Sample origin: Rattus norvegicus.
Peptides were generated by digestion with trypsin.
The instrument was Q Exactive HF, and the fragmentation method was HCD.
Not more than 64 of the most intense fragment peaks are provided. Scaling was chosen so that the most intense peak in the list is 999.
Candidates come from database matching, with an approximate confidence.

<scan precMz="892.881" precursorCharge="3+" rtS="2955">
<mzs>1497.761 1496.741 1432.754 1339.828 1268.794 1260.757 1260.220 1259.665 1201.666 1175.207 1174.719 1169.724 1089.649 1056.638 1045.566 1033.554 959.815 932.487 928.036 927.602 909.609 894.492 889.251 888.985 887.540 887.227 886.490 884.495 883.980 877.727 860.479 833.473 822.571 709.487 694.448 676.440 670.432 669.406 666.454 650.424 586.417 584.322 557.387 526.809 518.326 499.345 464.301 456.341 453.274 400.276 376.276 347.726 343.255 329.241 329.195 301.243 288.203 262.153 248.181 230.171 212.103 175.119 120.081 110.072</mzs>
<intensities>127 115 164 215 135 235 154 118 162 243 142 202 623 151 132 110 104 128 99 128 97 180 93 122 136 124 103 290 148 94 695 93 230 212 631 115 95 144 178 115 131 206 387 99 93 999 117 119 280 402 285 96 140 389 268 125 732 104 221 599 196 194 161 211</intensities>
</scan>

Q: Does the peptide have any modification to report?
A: Yes, list a TMT 6/10/11-plex tag on the N-terminus and a TMT 6/10/11-plex tag on K19.

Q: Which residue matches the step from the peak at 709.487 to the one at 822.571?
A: The distance between the peaks is 113.084, which fits the residue mass of leucine or isoleucine (L/I), 113.084.

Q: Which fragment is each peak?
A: 499.345: b3+, 1089.649: y19++, 230.171: whole tag, 400.276: b2+, 329.241: b1+, 329.195: y3+, 822.571: b6+, 1339.828: y10+, 709.487: b5+, 1169.724: y8+, 175.119: y1+, 1056.638: y7+, 1174.719: b19++, 1268.794: y9+, 927.602: y6+, 301.243: a1+, 464.301: y6++, 928.036: y16++, 909.609: b7+

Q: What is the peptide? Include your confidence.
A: [TMT6plex]-VAVPLLSSGGQVAVLELQK[TMT6plex]PGR
Est. probability: 0.99

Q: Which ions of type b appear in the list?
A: b1, b2, b3, b5, b6, b7 and b19.